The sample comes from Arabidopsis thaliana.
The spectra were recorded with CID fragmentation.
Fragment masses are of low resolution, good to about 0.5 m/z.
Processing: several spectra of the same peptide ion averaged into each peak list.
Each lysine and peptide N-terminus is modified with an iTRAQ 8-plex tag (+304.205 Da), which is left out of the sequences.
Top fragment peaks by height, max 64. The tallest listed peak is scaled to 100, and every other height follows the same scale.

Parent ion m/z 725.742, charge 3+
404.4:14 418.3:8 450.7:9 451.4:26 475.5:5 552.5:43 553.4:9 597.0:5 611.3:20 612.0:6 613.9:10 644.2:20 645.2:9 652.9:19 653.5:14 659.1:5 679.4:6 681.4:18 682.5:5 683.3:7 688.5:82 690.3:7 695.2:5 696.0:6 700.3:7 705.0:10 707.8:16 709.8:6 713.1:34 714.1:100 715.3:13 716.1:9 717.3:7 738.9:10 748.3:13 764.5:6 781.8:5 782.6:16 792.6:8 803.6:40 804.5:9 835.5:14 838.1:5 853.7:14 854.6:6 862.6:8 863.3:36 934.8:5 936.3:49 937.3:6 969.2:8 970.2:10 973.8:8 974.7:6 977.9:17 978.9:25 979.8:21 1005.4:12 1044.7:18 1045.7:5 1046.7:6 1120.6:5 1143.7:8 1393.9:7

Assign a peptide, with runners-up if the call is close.
VAVFAGGVDTTATETK
Confidence: near certain
Other possibilities: none found

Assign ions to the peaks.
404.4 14 b1
418.3 8 none
450.7 9 none
451.4 26 y1
475.5 5 b2
552.5 43 y2
553.4 9 y2 isotope
597.0 5 none
611.3 20 b10++
612.0 6 none
613.9 10 none
644.2 20 none
645.2 9 none
652.9 19 b11-H2O++
653.5 14 none
659.1 5 none
679.4 6 none
681.4 18 y3
682.5 5 y3 isotope
683.3 7 none
688.5 82 b12-H2O++
690.3 7 none
695.2 5 none
696.0 6 none
700.3 7 none
705.0 10 none
707.8 16 none
709.8 6 none
713.1 34 none
714.1 100 none
715.3 13 none
716.1 9 none
717.3 7 none
738.9 10 b13-H2O++
748.3 13 b13++
764.5 6 none
781.8 5 none
782.6 16 y4
792.6 8 b5
803.6 40 b14-H2O++
804.5 9 none
835.5 14 y5-H2O
838.1 5 none
853.7 14 y5
854.6 6 y5 isotope
862.6 8 none
863.3 36 b15++
934.8 5 none
936.3 49 none
937.3 6 none
969.2 8 none
970.2 10 none
973.8 8 none
974.7 6 none
977.9 17 none
978.9 25 none
979.8 21 none
1005.4 12 none
1044.7 18 none
1045.7 5 none
1046.7 6 none
1120.6 5 b9
1143.7 8 none
1393.9 7 b12

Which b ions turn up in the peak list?
b1, b2, b5, b9, b10, b12, b13 and b15.

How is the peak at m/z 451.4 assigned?
The peak at m/z 451.4 is the ion y1, which here means the last residue (K), charge 1+.

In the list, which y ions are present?
y1, y2, y3, y4 and y5.

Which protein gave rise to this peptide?
T-complex protein 1 subunit theta (CCT8, Q94K05), residues 242 to 257.